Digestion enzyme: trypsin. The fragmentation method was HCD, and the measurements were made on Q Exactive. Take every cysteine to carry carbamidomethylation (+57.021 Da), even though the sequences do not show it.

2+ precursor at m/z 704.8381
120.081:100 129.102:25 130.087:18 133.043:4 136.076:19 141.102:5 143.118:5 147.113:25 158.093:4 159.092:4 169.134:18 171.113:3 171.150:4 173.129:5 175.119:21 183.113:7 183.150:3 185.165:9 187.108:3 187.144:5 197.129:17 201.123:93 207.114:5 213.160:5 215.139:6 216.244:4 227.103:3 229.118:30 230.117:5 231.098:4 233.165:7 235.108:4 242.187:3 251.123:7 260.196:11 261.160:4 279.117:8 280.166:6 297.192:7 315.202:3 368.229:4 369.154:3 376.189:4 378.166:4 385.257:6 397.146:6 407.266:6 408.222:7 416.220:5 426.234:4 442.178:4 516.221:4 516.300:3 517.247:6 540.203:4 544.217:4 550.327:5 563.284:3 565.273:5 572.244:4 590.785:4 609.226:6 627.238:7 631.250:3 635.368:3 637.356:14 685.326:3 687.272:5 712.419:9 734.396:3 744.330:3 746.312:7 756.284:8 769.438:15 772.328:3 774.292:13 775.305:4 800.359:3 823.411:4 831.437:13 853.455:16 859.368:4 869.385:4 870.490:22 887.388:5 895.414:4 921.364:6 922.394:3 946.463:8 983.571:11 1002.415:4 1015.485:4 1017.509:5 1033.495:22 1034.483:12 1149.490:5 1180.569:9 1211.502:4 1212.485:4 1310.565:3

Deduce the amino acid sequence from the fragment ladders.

Precursor m/z = 704.8381, charge = 2+, neutral mass = 1407.662 Da.

Take water plus a proton (19.018) as the start and read the y series from the C-terminus:
y1 147.113: +128.095 = K
y2 260.196: +113.083 = L/I
y3 407.266: +147.070 = F
y4 550.327: +143.061 = E(+14.02)
y5 637.356: +87.029 = S
y7 831.437: +194.081 = a gap that could be G + H
y8 946.463: +115.026 = D
y9 1033.495: +87.032 = S
y10 1180.569: +147.074 = F
Remainder from the last y ion to MH+: 228.10 = a gap that could be D + L/I, or E + V, or M + P, or N + N

b series, read from the N-terminus, starting from a proton (1.007):
b2 229.118: +228.111 = a gap that could be D + L/I, or E + V, or M + P
b3 376.189: +147.071 = F
b(n) 772.328: +396.139 = a gap of unknown composition
b(n) 859.368: +87.040 = S
b(n) 1002.415: +143.047 = E(+14.02)
b(n) 1149.490: +147.075 = F
Remaining mass between the last b ion and MH+ - H2O: 241.17 = a gap that could be K + L/I

These steps get as far as [228.111]FSD[194.081]SE[Methyl]FLK, leaving the gaps open. Mass does not tell L from I, so L stands for either.

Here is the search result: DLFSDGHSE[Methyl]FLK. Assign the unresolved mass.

Gap 228.111 -> DL (228.111)
Gap 194.081 -> GH (194.080)
The peptide's calculated mass is 1407.667 Da.

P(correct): 0.90
Fragment matches:
120.081	immonium F
129.102	y1-H2O
130.087	y1-NH3
147.113	y1
201.123	a2
207.114	FS-CO internal
229.118	b2
231.098	SE[Methyl] internal
233.165	LF-CO internal
235.108	FS internal
242.187	y2-H2O
260.196	y2
261.160	LF internal
376.189	b3
378.166	SE[Methyl]F internal
397.146	SDGH internal
407.266	y3
416.220	y7(2+)
517.247	y9(2+)
550.327	y4
590.785	y10(2+)
637.356	y5
744.330	a7
772.328	b7
831.437	y7
859.368	b8
946.463	y8
1002.415	b9
1015.485	y9-H2O
1033.495	y9
1149.490	b10
1180.569	y10